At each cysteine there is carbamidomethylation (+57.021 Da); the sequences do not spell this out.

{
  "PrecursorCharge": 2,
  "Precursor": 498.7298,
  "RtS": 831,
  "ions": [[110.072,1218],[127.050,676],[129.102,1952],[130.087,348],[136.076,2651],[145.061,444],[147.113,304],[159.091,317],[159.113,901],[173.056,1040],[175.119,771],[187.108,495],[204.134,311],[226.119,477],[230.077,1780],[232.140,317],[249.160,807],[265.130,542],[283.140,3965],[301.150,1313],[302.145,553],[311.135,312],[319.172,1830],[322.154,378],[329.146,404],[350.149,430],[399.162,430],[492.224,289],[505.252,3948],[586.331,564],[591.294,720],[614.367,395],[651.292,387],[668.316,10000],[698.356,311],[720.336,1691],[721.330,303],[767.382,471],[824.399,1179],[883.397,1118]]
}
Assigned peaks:
668.316 y5
505.252 y4
136.076 imm Y
319.172 y3
230.077 b3
301.150 a4
824.399 y7
173.056 b2
175.119 y1
302.145 y3-NH3
767.382 y6
145.061 a2
350.149 internal YW
329.146 b4
651.292 y5-NH3
322.154 internal YW-CO
232.140 y2
159.091 imm W
311.135 b4-H2O
Best match: GDGVYWSGR [99%]
Modifications: none | Chemical formula: C44H61N13O14 | Backbone bonds with an ion: 7 of 8 | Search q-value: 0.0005 | From protein: Peroxiredoxin AHP1 (AHP1, P38013) | Protein positions: 133-141 | Species: Saccharomyces cerevisiae | Observed mass: 995.445 Da | Residues the ladder does not order: G1-D2

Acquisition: Sample from Saccharomyces cerevisiae. Yeast grown in YPD to OD600 1.0; bead-beater lysis; anti-FLAG or IgG bead pull-down of tagged bait; on-bead reduction, alkylation, trypsin digestion; C18 desalting; nanoLC (PepMap C18, 70 min gradient) on Q Exactive HF, DDA; Proteome Discoverer search with phosphosites. Sample conditions: material: affinity-purified protein complexes from cell lysate; medium: YPD rich medium; time: grown to OD600 1.0; extract: anti-FLAG or IgG bead affinity purification, on-bead trypsin digest. Protease for the digest: trypsin. Setup: Q Exactive HF, HCD.